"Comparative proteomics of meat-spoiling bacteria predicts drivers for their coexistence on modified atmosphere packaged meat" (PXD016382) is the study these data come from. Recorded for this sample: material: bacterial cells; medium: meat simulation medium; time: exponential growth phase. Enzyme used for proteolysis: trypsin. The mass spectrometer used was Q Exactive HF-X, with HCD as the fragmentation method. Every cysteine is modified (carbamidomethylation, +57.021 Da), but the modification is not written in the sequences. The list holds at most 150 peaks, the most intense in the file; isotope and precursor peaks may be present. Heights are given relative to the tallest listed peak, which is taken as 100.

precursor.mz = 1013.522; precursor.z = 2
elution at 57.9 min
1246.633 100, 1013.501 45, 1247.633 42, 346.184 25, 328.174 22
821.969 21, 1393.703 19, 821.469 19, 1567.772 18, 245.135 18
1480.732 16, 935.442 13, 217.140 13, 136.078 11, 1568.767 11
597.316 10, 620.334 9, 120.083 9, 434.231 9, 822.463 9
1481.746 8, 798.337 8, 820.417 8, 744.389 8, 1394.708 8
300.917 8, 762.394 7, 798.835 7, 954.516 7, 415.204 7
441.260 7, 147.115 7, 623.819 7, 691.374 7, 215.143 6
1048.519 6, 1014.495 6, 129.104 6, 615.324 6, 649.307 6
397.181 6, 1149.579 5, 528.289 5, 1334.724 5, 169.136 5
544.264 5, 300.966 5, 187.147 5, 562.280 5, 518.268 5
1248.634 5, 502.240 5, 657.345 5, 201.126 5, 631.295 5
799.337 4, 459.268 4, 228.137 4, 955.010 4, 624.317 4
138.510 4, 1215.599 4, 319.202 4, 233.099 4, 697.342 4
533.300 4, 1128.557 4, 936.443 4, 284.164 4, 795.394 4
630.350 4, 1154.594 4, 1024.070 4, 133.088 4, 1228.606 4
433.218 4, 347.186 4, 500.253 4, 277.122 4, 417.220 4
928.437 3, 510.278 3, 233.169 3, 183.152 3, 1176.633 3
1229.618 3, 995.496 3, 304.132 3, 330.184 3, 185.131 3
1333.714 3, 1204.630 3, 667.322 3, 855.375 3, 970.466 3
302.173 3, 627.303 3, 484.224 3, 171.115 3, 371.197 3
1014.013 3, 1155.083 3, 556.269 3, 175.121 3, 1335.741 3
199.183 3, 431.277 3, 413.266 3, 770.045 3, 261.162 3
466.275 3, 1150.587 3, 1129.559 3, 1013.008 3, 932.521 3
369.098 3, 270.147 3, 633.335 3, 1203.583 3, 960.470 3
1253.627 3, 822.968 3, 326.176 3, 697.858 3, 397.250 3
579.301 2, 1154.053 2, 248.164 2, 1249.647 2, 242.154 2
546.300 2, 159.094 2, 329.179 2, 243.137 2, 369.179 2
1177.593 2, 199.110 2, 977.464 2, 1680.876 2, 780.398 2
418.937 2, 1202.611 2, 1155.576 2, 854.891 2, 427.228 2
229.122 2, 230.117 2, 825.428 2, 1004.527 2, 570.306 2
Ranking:
1. IMTISSFPTLDEASVDATK (prob. 99%)
Modifications: none; Share of listed intensity explained: 53%; Protein's organism: Carnobacterium maltaromaticum; Neutral mass: 2025.029 Da
Annotation:
ion	m/z
y1	147.115
y2	248.164
y3	319.202
y4	434.231
y5	533.300
y6	620.334
y7	691.374
y8	820.417
y9	935.442
y10	1048.519
y11	1149.579
y12	1246.633
y12(2+)	623.819
y13	1393.703
y14	1480.732
y15	1567.772
b2	245.135
b3	346.184
b4	459.268
b5	546.300
b6	633.335
b7	780.398
y1-H2O	129.104
y3-NH3	302.173
b3-H2O	328.174
b4-H2O	441.260
b5-H2O	528.289
b6-H2O	615.324
b7-H2O	762.394
a2	217.140
a4	431.277
internal PT-CO	171.115
internal TI-CO	187.147
internal PT	199.110
internal IS	201.126
internal TI	215.143
internal LD	229.122
internal MT	233.099
internal PTLD	427.228
internal MTIS	433.218
internal PTLDE	556.269
internal PTLDEA	627.303
F immonium	120.083
b3-H2O isotope	329.179
b3 isotope	347.186
y12(2+) isotope	624.317
y9 isotope	936.443
y11 isotope	1150.587
y12 isotope	1247.633
y12 2nd isotope	1248.634
y12 3rd isotope	1249.647
y13 isotope	1394.708
y14 isotope	1481.746
y15 isotope	1568.767